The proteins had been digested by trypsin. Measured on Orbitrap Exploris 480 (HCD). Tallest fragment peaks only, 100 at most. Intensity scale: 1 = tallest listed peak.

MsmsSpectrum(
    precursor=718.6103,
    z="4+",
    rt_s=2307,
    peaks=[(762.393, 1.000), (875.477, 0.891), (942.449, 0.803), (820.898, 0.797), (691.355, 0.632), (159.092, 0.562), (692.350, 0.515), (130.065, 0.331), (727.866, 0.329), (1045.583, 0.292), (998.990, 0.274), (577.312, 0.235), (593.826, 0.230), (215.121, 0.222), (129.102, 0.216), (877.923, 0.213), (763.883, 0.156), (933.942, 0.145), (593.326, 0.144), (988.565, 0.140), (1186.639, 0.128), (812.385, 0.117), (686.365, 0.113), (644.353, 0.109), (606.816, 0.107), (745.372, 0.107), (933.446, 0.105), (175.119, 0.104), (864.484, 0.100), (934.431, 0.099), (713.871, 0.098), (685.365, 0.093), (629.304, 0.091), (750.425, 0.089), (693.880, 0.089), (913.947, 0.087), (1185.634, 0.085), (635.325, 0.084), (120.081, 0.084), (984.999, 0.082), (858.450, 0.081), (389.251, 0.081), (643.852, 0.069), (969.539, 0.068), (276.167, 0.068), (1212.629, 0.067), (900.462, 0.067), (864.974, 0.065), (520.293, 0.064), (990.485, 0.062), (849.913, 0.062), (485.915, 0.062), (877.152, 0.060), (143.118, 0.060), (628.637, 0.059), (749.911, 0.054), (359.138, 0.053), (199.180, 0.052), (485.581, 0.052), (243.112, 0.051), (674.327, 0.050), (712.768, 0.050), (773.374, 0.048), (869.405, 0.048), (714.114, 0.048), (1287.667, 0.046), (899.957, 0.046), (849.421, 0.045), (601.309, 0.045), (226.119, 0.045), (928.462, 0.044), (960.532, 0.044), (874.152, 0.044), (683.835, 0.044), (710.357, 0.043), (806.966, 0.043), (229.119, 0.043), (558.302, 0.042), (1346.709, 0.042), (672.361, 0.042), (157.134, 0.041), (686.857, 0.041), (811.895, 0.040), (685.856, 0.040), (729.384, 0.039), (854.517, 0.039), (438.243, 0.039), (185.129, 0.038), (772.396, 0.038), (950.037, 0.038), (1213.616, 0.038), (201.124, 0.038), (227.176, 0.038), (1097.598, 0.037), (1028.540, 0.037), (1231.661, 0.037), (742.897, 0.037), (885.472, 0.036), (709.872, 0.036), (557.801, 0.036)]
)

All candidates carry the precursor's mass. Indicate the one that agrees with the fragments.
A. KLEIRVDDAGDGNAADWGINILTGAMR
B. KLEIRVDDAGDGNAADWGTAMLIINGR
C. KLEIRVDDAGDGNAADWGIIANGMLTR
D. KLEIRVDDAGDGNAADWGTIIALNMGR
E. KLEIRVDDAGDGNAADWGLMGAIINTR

C.

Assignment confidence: probable, 90%
Marked peaks: [(157.134, "internal-IA-CO"), (159.092, "W immonium"), (175.119, "y1"), (185.129, "internal-IA"), (199.180, "internal-II-CO"), (227.176, "internal-II"), (276.167, "y2"), (359.138, "internal-DWG"), (389.251, "y3"), (438.243, "y8++"), (485.581, "b14+++"), (485.915, "b14+++ iso1"), (520.293, "y4"), (577.312, "y5"), (606.816, "b11++"), (628.637, "b18+++"), (635.325, "b12++"), (674.327, "y6-NH3"), (683.835, "b13-NH3++"), (691.355, "y6"), (692.350, "b13++"), (714.114, "prec-H2O++++"), (727.866, "b14++"), (745.372, "y7-NH3"), (762.393, "y7"), (811.895, "b16-H2O++"), (812.385, "b16-NH3++"), (820.898, "b16++"), (854.517, "b7"), (858.450, "y8-NH3"), (875.477, "y8"), (913.947, "b17++"), (933.446, "b18-H2O++"), (933.942, "b18-NH3++"), (942.449, "b18++"), (969.539, "b8"), (988.565, "y9"), (990.485, "b19-NH3++"), (998.990, "b19++"), (1045.583, "y10"), (1097.598, "b10"), (1212.629, "b11"), (1231.661, "y11")]